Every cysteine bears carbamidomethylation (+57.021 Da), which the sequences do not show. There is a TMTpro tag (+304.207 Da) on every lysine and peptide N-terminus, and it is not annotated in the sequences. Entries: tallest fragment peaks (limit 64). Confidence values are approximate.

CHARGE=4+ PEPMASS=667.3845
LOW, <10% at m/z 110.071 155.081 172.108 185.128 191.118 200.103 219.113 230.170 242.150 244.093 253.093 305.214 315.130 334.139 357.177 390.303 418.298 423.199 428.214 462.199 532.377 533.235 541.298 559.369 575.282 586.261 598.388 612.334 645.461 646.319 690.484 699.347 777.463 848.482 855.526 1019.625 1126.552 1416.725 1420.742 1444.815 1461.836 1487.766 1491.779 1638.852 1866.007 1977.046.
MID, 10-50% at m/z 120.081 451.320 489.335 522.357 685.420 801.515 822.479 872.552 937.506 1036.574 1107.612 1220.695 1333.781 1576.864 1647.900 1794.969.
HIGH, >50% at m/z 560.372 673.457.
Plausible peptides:
1) IAALQAFADQLIAVDHYAK, 99%
Modifications: only the fixed ones; Formula: C111[13C]14H198N26[15N]4O33; Theoretical neutral mass: 2665.5089 Da; Precursor error: +0.0 ppm; Cleavages seen: 18 of 18; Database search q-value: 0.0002; Measured neutral mass: 2665.509 Da; Residues whose order the peaks leave open: none
Marked peaks:
imm(H)	110.071
imm(F)	120.081
int. QA-CO	172.108
int. AL	185.128
int. AF-CO	191.118
int. QA	200.103
int. AF	219.113
int. LQ	242.150
int. DQ	244.093
int. DH	253.093
cleaved tag	305.214
int. ADQ	315.130
int. FAD	334.139
int. DQL	357.177
a1	390.303
b1	418.298
int. AVDH	423.199
int. ADQL	428.214
y1	451.320
int. FADQ	462.199
b2	489.335
y2	522.357
a3	532.377
b3	560.372
a4	645.461
b4	673.457
y3	685.420
b5	801.515
y4	822.479
b6-NH3	855.526
b6	872.552
y5	937.506
b7	1019.625
y6	1036.574
y7	1107.612
y8	1220.695
y9	1333.781
y10-NH3	1444.815
y10	1461.836
y11	1576.864
y12	1647.900
y13	1794.969
y14	1866.007
y15-NH3	1977.046

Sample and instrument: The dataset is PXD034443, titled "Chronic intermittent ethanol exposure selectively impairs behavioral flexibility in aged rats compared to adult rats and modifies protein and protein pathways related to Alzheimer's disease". Organism: Rattus norvegicus. For digestion, trypsin was used. Instrument used: Q Exactive HF.